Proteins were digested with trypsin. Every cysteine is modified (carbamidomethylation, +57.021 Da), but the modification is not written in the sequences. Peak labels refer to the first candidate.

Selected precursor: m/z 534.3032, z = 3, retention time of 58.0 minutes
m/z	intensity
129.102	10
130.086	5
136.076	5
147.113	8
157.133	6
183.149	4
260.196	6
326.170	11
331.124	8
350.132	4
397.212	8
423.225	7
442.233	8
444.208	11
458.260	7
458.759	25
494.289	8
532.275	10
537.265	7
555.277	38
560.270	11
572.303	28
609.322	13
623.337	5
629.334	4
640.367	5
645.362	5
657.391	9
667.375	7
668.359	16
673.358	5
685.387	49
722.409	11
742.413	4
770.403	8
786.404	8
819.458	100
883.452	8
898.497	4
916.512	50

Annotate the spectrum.
y1 (147.113), y2 (260.196), y5 (609.322), y6 (722.409), y7 (819.458), y8 (916.512), y8 2+ (458.759), b4 (458.260), b5 (572.303), b6 (685.387), y1-H2O (129.102), y1-NH3 (130.086), y8-H2O (898.497), b5-NH3 (555.277), b6-H2O (667.375), b6-NH3 (668.359), a6 (657.391), internal PLD (326.170), internal SEN (331.124), internal DAY (350.132), internal PPLD (423.225), internal LSEN (444.208), internal PLDAYL (673.358), imm. Y (136.076)

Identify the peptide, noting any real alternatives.
KLSENLPPLDAYLK [0.99]
Looks chimeric with: ALPYDTFLK, 2+, precursor 534.29. Ions: b5 (560.270), y5 (623.337), y6 (786.404), y7 (883.452)